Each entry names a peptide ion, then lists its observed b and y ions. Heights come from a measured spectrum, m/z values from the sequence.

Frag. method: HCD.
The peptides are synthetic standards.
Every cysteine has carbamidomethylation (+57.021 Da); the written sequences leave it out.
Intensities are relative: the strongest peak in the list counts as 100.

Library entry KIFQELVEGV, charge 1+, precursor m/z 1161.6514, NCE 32
304.150 [4] [y3] 389.255 [10] [b3] 517.313 [14] [b4]
646.356 [47] [b5] 759.440 [80] [b6] 773.404 [6] [y7]
858.508 [100] [b7] 987.551 [58] [b8] 1044.572 [14] [b9]

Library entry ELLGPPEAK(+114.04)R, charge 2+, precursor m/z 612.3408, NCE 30
175.119 [4] [y1] 243.134 [40] [b2] 356.218 [4] [b3]
357.698 [7] [y5(2+)] 406.225 [100] [y6(2+)] 413.239 [3] [b4]
417.257 [2] [y2] 434.735 [24] [y7(2+)] 488.294 [7] [y3]
491.277 [17] [y8(2+)] 617.337 [5] [y4] 714.389 [52] [y5]
811.442 [62] [y6] 868.464 [85] [y7] 981.548 [22] [y8]

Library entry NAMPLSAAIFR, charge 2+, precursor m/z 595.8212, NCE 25
186.087 [15] [b2] 317.128 [29] [b3] 437.761 [23] [y8(2+)]
503.281 [15] [y9(2+)] 506.309 [2] [y4] 577.346 [2] [y5]
664.378 [5] [y6] 777.462 [3] [y7] 874.515 [100] [y8]
1005.555 [7] [y9]

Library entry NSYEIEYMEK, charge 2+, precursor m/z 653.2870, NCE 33
147.113 [24] [y1] 202.082 [72] [b2] 276.155 [35] [y2]
365.146 [44] [b3] 406.697 [1] [y6(2+)] 407.196 [66] [y3]
494.188 [12] [b4] 570.259 [79] [y4] 699.302 [71] [y5]
736.315 [2] [b6] 812.386 [100] [y6] 941.428 [99] [y7]
1104.492 [62] [y8] 1191.524 [9] [y9]

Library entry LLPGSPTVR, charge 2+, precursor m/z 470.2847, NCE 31
175.119 [4] [y1] 227.175 [9] [b2] 280.164 [1] [y5(2+)]
357.201 [100] [y7(2+)] 413.743 [1] [y8(2+)] 472.288 [14] [y4]
559.320 [12] [y5] 616.341 [26] [y6] 713.394 [55] [y7]

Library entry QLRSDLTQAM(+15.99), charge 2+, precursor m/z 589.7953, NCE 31
166.053 [100] [y1] 237.090 [85] [y2] 365.149 [6] [y3]
398.251 [2] [b3] 407.725 [4] [b7(2+)] 466.197 [4] [y4]
471.754 [6] [b8(2+)] 507.272 [4] [b9(2+)] 600.310 [13] [b5]
713.394 [22] [b6] 814.442 [27] [b7] 937.441 [3] [y8]
942.500 [44] [b8] 1013.537 [32] [b9]

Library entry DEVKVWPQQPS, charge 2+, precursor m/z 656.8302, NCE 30
106.050 [6] [y1] 203.103 [100] [y2] 245.077 [15] [b2]
331.161 [5] [y3] 344.145 [6] [b3] 427.724 [2] [b7(2+)]
459.220 [2] [y4] 472.240 [5] [b4] 491.753 [3] [b8(2+)]
555.783 [3] [b9(2+)] 556.273 [16] [y5] 571.309 [13] [b5]
742.352 [4] [y6] 757.388 [29] [b6] 969.515 [3] [y8]
1110.558 [14] [b9]

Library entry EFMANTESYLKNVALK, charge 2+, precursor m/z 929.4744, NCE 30
147.113 [45] [y1] 260.197 [36] [y2] 277.118 [100] [b2]
331.234 [41] [y3] 408.159 [56] [b3] 544.345 [35] [y5]
633.359 [9] [y11(2+)] 672.440 [31] [y6] 690.380 [11] [y12(2+)]
694.286 [9] [b6] 725.899 [47] [y13(2+)] 785.524 [13] [y7]
791.419 [50] [y14(2+)] 864.953 [10] [y15(2+)] 948.588 [36] [y8]
1035.620 [52] [y9] 1164.662 [43] [y10] 1265.710 [39] [y11]
1379.753 [36] [y12] 1450.790 [13] [y13]

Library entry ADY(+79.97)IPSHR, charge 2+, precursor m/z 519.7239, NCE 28
175.119 [5] [y1] 187.071 [5] [b2] 248.635 [1] [y4(2+)]
312.178 [2] [y2] 399.210 [5] [y3] 426.692 [6] [y6(2+)]
430.101 [64] [b3] 484.205 [11] [y7(2+)] 496.263 [100] [y4]
543.185 [6] [b4] 609.347 [13] [y5] 852.376 [12] [y6]
967.403 [3] [y7]

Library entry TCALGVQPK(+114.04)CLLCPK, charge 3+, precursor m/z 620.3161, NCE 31
147.113 [3] [y1] 244.166 [26] [y2] 262.086 [30] [b2]
333.123 [25] [b3] 404.196 [19] [y3] 446.207 [4] [b4]
503.228 [9] [b5] 516.770 [3] [y7(2+)] 517.280 [9] [y4]
565.296 [100] [y8(2+)] 602.297 [9] [b6] 629.326 [6] [y9(2+)]
630.364 [8] [y5] 678.860 [13] [y10(2+)] 707.371 [10] [y11(2+)]
730.355 [4] [b7] 763.913 [11] [y12(2+)] 790.395 [25] [y6]
799.431 [21] [y13(2+)] 879.447 [2] [y14(2+)] 1032.533 [3] [y7]
1129.586 [52] [y8] 1257.644 [4] [y9] 1413.734 [2] [y11]